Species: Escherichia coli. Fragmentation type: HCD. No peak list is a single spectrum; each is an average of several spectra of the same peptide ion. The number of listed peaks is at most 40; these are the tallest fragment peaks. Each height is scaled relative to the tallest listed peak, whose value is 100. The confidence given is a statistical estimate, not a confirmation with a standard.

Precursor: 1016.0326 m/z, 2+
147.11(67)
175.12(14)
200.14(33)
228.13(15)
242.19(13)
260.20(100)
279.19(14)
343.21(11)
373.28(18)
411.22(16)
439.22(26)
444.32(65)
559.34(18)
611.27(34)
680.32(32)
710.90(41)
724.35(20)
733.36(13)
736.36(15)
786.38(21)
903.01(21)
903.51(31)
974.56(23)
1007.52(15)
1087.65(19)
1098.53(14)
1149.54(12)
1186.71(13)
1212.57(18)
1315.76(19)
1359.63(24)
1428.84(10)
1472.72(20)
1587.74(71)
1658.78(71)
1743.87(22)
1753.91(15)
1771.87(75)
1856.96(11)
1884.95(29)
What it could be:
1. Q(pyro)DVLGDLMSRNFIDAIIK (99%)
Elemental formula: C90H147N23O28S
Theoretical neutral mass: 2030.0507 Da
Intensity explained: 78%
Cleavages seen: 12 of 17
Species: Escherichia coli
Order not fixed by the main ion series: Q1-D2, V3-L4, G5-D6, M8-R10
Interpreted peaks:
mz,ion
147.11,y1
260.20,y2
373.28,y3
444.32,y4
559.34,y5
710.90,y12++
903.01,y16++
439.22,b4
611.27,b6
724.35,b7
1098.53,b10
1212.57,b11
1359.63,b12
680.32,b12++
1472.72,b13
1587.74,b14
1658.78,b15
1771.87,b16
1884.95,b17
242.19,y2-H2O
411.22,a4
1743.87,a16
1856.96,a17
1007.52,precursor-NH3++
903.51,y16++ 13C